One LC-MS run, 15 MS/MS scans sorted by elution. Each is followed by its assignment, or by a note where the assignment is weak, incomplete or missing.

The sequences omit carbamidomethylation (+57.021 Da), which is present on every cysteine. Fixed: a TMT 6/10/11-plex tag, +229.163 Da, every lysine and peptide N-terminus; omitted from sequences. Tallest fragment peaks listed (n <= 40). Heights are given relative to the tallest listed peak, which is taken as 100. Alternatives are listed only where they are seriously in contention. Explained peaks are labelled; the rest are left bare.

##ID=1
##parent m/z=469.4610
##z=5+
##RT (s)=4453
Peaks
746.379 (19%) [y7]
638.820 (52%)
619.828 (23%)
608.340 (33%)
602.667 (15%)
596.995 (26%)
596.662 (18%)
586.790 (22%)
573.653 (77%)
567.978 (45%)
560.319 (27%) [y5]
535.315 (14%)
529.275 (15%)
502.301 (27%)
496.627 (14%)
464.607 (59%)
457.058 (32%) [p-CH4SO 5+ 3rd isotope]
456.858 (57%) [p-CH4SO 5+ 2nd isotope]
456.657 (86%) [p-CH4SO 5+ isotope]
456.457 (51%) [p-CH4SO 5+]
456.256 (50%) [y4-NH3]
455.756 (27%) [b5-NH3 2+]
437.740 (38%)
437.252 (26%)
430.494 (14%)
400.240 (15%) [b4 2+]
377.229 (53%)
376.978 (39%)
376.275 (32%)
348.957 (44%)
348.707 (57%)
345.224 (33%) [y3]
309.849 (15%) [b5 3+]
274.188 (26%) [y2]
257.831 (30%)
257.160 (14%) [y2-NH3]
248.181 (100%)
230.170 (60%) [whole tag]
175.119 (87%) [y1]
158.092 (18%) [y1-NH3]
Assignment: RRQEQIQAM(ox)PLADSQAVR at M+1
How sure: 45%

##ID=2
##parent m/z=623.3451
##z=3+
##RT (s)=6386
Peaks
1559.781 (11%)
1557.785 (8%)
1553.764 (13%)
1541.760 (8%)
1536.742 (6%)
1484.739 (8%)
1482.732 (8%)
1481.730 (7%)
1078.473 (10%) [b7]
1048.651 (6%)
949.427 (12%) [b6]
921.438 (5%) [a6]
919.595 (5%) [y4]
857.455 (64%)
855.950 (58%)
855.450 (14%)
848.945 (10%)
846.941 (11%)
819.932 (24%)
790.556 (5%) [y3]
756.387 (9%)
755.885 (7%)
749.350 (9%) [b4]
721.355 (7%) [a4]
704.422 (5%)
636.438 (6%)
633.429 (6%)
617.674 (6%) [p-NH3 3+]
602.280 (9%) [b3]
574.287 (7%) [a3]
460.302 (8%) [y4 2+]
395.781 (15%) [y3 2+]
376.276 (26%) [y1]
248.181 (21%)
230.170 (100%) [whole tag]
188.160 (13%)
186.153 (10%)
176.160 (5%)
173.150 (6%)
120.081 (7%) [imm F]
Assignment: E(-h2o)TCFAEEGKK
How sure: 60%
Other contenders: ET(-h2o)CFAEEGKK - 30%
Positional isomers that this scan does not fully resolve.

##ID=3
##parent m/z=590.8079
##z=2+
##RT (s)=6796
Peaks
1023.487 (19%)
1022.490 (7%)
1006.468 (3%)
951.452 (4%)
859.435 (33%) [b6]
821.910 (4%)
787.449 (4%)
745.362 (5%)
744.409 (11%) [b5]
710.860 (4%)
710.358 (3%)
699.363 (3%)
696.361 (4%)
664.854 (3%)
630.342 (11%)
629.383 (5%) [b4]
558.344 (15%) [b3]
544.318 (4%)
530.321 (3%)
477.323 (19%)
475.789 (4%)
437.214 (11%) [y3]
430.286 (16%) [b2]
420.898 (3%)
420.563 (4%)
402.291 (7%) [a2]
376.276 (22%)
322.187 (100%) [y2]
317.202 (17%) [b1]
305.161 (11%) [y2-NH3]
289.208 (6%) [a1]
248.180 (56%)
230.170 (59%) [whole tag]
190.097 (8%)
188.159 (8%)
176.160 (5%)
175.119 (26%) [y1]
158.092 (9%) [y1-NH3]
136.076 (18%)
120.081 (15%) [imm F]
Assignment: SIQADDFR
How sure: 90%
Chemical formula: C48[13C]4H82N13[15N]O17 | Share of listed intensity explained: 60% | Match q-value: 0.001 | Peptide ends: one end was not made by the enzyme

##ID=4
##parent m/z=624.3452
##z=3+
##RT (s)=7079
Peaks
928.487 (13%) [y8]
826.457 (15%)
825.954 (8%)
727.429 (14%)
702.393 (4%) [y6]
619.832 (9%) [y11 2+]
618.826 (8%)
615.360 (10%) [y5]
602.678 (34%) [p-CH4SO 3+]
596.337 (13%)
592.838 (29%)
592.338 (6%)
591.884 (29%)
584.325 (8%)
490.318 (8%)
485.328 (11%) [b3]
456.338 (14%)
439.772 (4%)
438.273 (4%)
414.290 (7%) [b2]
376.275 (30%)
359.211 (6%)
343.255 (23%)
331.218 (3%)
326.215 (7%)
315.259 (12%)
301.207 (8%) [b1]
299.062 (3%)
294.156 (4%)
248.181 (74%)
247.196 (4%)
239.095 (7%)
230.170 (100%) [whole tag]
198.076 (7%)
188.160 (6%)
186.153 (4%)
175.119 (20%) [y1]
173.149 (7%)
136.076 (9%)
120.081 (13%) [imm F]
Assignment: ALAM(ox)PGRPESPPVFR at M+1
How sure: 85%
Other contenders: ALAMP(ox)GRPESPPVFR at M+1 - 15%
Positional isomers that this scan does not fully resolve.
Chemical formula: C81[13C]4H137N22[15N]O22S | Share of listed intensity explained: 38% | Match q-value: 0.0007

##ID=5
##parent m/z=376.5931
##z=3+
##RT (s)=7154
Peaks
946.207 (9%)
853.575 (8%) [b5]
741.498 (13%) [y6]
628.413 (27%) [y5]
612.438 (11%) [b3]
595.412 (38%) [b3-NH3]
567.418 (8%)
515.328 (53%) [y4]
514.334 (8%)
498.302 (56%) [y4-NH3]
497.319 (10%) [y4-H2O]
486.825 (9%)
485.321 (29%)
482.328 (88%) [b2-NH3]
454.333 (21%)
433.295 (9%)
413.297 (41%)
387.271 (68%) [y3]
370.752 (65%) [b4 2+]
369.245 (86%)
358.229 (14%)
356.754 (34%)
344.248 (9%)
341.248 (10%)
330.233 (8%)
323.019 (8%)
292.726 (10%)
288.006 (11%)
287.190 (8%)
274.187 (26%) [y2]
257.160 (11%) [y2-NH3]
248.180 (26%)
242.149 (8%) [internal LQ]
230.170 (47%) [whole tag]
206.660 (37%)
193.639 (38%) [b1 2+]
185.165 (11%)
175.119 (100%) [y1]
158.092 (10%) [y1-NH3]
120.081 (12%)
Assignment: RLLQLVR at M+1
How sure: 99%
Chemical formula: C48[13C]4H96N15[15N]O11 | Share of listed intensity explained: 62% | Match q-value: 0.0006

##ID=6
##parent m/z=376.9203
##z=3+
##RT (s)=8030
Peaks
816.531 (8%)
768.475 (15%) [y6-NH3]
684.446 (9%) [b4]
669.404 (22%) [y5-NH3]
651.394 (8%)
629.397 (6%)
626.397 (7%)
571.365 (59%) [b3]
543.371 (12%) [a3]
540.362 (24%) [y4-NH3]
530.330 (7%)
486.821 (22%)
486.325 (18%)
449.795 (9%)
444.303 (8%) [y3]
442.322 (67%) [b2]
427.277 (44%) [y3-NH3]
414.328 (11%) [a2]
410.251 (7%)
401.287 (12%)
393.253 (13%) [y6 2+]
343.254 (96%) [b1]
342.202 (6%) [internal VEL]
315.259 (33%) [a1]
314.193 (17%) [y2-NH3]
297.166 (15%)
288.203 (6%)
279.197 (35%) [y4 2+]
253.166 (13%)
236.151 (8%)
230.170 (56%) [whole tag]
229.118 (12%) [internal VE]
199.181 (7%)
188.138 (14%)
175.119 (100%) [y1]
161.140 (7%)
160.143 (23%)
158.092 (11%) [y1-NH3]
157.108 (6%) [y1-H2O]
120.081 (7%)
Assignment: LVELLRR at M+1
How sure: 99%
Chemical formula: C48[13C]4H95N14[15N]O12 | Share of listed intensity explained: 76% | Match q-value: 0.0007

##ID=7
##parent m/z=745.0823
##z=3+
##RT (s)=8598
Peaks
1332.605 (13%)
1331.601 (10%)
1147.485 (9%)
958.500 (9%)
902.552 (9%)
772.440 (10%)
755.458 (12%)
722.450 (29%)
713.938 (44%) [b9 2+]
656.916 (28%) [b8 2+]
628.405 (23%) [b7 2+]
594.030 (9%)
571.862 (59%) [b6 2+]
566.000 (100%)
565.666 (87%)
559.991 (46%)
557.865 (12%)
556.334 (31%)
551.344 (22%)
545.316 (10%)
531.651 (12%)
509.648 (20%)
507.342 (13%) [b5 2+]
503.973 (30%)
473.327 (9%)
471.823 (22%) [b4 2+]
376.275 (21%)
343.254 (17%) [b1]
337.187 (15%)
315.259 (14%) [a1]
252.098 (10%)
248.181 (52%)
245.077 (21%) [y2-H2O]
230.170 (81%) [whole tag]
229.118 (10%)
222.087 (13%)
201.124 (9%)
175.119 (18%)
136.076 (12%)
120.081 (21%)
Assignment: LKLEAELGNM(ox)QGLVED
How sure: 70%

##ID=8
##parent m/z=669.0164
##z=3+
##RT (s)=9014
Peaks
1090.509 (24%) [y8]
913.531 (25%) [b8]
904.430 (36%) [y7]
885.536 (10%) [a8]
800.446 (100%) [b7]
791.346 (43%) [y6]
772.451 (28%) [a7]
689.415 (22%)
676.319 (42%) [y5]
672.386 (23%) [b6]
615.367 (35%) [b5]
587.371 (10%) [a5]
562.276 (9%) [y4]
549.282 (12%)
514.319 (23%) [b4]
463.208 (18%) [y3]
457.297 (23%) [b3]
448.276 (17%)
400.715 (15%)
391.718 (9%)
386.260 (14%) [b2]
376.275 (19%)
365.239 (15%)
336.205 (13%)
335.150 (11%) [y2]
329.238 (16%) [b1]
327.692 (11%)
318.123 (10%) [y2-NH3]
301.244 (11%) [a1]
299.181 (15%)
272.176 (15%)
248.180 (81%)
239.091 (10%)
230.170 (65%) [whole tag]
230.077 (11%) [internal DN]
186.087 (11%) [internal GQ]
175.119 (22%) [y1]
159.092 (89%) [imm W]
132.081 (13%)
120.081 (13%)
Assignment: VGAGTGQIWLDNVQCR at M+2
How sure: 99%
Chemical formula: C83[13C]4H140N25[15N]O26S | Share of listed intensity explained: 72% | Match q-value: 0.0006

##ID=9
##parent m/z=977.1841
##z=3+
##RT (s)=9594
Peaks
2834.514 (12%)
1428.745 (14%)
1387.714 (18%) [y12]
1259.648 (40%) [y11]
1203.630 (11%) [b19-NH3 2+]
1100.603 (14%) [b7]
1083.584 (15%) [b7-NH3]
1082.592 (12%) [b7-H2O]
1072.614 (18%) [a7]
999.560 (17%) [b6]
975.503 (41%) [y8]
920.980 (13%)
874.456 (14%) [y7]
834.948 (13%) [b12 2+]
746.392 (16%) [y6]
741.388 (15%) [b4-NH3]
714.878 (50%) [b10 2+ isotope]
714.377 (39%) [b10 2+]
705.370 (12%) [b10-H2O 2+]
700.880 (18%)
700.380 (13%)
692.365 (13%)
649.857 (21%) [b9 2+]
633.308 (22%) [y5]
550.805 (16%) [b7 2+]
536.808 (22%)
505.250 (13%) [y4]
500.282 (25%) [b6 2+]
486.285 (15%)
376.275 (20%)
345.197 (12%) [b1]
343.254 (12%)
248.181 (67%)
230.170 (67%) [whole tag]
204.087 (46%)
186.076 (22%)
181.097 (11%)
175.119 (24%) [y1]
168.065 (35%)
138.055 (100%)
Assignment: DRWALQTPTELQGNITQIQWGSR at M+2
How sure: 99%
Chemical formula: C126[13C]4H204N37[15N]O39 | Share of listed intensity explained: 56% | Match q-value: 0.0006

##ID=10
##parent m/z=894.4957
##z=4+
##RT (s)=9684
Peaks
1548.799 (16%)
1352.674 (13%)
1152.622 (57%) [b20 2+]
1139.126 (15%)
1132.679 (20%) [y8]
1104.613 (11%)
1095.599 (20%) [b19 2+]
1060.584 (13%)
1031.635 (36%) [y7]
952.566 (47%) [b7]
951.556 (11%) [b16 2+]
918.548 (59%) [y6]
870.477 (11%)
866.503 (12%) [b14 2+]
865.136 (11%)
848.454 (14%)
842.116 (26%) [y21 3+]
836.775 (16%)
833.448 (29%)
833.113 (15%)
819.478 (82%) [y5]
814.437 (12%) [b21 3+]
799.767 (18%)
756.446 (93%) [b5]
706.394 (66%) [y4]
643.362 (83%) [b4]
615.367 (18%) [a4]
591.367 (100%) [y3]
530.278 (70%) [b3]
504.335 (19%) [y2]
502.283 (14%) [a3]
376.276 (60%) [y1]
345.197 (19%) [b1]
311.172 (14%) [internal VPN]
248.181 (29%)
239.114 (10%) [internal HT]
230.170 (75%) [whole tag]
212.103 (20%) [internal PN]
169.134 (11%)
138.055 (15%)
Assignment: DGQILPVPNVVVRDVACGANHTLVLDSQK at M+2
How sure: 98%
Chemical formula: C150[13C]8H264N42[15N]2O47S | Share of listed intensity explained: 82% | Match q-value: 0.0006

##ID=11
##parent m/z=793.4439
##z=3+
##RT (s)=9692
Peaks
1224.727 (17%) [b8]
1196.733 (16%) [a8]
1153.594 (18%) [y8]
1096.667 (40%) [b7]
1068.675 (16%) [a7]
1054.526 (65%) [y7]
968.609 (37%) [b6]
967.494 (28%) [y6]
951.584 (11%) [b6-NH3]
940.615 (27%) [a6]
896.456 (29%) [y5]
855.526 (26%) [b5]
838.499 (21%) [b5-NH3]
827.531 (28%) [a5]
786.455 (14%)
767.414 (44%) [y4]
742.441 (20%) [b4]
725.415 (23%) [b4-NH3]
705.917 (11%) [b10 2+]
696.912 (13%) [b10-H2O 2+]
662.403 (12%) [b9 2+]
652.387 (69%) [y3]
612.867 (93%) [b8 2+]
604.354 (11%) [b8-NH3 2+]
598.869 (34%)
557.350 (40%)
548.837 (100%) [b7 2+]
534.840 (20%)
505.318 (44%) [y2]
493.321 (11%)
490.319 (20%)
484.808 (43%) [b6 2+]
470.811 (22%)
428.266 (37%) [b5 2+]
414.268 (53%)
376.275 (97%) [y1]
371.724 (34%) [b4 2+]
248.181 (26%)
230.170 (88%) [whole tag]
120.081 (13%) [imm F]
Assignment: RLENLLQQVSAEDFEK at M+1
How sure: 99%
Chemical formula: C99[13C]8H175N25[15N]2O33 | Share of listed intensity explained: 82% | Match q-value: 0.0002

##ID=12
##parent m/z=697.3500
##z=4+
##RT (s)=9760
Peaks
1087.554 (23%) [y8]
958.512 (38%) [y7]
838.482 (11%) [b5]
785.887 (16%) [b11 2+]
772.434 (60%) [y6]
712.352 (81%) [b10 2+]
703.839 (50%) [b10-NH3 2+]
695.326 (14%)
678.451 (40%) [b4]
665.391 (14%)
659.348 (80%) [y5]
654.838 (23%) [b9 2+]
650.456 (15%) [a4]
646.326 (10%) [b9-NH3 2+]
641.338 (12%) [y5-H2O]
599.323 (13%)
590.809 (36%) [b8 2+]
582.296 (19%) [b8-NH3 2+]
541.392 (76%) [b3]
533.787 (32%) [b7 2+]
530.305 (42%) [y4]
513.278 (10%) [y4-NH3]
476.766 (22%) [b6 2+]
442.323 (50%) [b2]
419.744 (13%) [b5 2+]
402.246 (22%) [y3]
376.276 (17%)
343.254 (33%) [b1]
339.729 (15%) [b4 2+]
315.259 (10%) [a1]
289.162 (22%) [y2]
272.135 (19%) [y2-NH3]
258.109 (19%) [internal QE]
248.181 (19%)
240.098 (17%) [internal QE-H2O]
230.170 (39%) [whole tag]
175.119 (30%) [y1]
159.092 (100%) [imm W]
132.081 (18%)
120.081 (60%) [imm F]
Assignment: IVVHCNNNQDFQEWLEQLNR at M+1
How sure: 99%
Chemical formula: C118[13C]4H186N35[15N]O37S | Share of listed intensity explained: 92% | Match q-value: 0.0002

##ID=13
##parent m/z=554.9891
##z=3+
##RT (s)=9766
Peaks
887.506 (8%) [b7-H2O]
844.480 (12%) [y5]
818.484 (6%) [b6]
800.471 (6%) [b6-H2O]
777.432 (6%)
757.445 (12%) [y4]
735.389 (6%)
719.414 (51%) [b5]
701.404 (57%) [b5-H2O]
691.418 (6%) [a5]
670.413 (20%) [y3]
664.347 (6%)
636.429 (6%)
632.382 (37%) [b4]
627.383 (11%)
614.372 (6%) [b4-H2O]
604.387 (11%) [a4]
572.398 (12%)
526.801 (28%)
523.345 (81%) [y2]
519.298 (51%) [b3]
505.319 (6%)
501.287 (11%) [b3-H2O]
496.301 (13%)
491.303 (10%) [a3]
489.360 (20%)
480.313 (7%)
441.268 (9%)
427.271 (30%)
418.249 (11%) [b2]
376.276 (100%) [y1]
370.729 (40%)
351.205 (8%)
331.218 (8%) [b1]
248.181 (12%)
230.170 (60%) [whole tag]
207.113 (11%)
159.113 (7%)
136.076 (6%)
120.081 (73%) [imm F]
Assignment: TSTLSVSSFFK at M+1
How sure: 99%
Chemical formula: C71[13C]8H126N14[15N]2O22 | Share of listed intensity explained: 72% | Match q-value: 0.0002

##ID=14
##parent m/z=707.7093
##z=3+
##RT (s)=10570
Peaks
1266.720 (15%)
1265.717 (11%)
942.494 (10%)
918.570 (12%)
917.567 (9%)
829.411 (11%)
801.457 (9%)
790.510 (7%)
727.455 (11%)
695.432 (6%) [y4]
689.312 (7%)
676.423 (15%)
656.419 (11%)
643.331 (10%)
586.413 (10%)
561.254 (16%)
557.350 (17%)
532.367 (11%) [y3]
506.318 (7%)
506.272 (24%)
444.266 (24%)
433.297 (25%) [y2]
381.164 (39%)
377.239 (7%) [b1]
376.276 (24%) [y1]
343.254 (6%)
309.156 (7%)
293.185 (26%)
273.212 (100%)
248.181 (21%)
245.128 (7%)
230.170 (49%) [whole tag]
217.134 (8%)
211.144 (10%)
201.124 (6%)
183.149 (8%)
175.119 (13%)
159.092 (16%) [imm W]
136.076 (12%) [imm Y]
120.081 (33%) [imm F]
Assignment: FPNFETICWYVGK at M+2
How sure: 80%

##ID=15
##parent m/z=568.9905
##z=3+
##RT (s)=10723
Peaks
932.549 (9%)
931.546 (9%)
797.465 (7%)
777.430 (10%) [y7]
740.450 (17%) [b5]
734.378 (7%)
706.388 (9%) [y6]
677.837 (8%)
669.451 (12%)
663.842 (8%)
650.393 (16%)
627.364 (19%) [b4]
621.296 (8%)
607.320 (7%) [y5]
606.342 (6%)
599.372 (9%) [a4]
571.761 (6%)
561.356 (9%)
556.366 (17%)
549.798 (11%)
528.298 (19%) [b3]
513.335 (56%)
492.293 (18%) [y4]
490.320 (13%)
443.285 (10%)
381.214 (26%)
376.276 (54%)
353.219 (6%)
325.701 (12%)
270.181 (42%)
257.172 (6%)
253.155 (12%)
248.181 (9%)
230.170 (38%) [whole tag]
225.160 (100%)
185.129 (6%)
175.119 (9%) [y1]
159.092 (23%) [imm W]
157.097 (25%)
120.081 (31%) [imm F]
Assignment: PNSVLWAVDLFGR at M+2
How sure: 99%
Chemical formula: C77[13C]4H124N19[15N]O20 | Share of listed intensity explained: 29% | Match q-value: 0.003

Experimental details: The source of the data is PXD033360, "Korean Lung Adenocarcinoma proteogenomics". The sample was sourced from Homo sapiens. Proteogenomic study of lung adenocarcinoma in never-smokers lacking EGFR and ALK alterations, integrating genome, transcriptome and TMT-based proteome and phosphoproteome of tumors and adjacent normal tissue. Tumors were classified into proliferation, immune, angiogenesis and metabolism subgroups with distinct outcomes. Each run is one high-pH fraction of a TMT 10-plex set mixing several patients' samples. Conditions of this sample: material: lung tissue; clinical group: never-smoker lung adenocarcinoma without EGFR or ALK alteration; extract: tryptic peptides, high-pH reversed-phase fraction, global proteome; fraction: 1. Cleaved with trypsin. MS instrument: Q Exactive | fragmentation: HCD.